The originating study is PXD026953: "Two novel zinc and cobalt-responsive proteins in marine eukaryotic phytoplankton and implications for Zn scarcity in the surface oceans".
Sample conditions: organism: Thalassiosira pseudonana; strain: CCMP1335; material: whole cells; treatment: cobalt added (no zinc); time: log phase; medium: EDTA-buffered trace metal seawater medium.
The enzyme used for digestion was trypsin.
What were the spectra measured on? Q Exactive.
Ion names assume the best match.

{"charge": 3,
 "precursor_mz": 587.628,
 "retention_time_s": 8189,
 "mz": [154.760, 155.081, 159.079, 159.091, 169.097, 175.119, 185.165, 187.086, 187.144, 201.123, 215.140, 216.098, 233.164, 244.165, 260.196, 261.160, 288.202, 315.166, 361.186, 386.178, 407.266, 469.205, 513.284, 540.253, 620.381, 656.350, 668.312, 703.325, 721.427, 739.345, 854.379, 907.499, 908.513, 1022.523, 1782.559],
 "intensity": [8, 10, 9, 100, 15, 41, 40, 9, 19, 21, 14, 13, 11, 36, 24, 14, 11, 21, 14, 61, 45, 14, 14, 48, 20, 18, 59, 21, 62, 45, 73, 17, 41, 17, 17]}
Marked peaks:
m/z 260.196: y2 +IK
m/z 407.266: y3 +F
m/z 620.381: y5 +NV
m/z 721.427: y6 +T
m/z 907.499: y7 +W
m/z 1022.523: y8 +D
m/z 386.178: b3 +DNR
m/z 540.253: b5 +PG
m/z 668.312: b6 +Q
m/z 739.345: b7 +A
m/z 854.379: b8 +D
m/z 155.081: internal-PG
m/z 216.098: internal-TN
m/z 233.164: internal-FI-28
m/z 261.160: internal-FI
m/z 315.166: internal-TNV
m/z 361.186: internal-NVF
m/z 469.205: internal-PGQAD
m/z 159.091: Imm-W
Interpretation: DNRPGQADWTNVFIK
Assignment confidence: high, 99%
Modifications: none; Formula: C78H117N23O24; Monoisotopic mass: 1759.8642 Da; Share of listed intensity explained: 67%; Backbone bonds with an ion: 9 of 14; Neutral mass: 1759.862 Da; Order taken from the database: D1-R3, P4-G5, N11-V12, I14-K15